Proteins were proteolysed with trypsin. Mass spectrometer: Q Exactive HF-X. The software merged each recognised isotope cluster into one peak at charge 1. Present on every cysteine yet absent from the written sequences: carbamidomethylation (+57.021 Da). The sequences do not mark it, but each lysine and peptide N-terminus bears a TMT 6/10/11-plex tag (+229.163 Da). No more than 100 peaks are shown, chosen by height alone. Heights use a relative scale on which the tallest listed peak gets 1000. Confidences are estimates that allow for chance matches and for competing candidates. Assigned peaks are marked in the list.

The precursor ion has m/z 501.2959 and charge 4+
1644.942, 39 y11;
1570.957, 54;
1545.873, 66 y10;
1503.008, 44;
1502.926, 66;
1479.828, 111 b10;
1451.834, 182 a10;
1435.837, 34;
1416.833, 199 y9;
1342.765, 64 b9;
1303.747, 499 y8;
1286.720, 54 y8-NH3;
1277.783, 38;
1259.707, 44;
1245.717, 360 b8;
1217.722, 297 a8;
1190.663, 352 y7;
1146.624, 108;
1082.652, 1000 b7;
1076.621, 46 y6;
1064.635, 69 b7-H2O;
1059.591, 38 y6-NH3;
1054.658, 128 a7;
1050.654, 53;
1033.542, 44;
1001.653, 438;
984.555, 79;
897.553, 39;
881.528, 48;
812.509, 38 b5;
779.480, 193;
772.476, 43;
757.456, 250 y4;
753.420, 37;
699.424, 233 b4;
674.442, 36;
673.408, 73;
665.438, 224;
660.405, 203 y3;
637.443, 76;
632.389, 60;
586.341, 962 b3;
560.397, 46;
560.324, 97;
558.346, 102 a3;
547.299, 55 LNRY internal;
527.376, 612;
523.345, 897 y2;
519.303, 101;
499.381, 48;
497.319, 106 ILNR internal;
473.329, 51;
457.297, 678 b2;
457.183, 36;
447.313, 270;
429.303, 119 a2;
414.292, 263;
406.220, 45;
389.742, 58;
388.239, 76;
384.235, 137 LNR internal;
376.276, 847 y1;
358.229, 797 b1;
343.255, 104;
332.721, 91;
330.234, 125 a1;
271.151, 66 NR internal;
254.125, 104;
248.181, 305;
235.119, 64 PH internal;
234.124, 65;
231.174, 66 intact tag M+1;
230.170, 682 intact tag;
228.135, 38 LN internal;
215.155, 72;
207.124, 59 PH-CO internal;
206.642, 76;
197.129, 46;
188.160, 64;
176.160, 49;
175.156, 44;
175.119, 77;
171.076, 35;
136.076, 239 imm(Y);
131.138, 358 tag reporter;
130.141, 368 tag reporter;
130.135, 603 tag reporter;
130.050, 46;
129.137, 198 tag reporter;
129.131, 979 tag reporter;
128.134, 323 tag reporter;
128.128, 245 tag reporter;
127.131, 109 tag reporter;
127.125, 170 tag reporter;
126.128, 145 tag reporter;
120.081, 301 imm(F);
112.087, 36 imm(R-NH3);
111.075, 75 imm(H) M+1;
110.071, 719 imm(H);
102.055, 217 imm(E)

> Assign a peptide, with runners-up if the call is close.
QVEILNRYPHFK - 99%

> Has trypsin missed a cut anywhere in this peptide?
Number missed: 1, directly after R7.

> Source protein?
Epoxide hydrolase 1 (EPHX1, P07099), residues 106 to 117.